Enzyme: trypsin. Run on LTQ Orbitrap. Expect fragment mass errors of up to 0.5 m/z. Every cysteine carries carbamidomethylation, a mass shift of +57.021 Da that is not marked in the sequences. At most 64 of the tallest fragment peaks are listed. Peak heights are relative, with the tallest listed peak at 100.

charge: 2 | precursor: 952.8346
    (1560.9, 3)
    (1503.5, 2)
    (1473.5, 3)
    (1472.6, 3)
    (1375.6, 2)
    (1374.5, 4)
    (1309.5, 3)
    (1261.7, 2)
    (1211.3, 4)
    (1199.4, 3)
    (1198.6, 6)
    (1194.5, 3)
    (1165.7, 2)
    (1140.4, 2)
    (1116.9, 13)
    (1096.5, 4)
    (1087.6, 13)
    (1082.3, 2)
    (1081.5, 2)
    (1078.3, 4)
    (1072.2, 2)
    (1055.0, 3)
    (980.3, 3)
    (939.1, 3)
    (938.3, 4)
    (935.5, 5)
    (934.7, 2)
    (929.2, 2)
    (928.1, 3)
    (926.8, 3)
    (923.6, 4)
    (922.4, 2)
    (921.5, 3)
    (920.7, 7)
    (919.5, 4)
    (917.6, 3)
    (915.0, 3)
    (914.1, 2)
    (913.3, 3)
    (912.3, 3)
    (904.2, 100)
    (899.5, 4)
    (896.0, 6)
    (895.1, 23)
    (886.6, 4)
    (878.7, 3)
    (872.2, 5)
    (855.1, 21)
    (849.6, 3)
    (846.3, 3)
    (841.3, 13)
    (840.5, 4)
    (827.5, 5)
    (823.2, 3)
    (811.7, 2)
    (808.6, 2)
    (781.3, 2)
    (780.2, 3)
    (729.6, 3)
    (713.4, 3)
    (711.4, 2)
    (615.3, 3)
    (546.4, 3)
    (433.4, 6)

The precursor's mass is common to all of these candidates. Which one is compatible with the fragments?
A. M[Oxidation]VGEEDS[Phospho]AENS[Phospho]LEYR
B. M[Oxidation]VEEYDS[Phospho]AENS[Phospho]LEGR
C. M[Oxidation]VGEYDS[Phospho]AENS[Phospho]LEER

Option C. b and y ions matched to peaks: 3 for A, 0 for B and 10 for C.

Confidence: very strong
Matched peaks:
* 546.4 = y4
* 713.4 = y5
* 827.5 = y6
* 1194.5 = y9
* 1309.5 = y10
* 711.4 = b6
* 615.3 = y5-H3PO4
* 729.6 = y6-H3PO4
* 1096.5 = y9-H3PO4
* 1560.9 = y13-H3PO4
* 1261.7 = b11-H3PO4
* 904.2 = precursor-H3PO4^2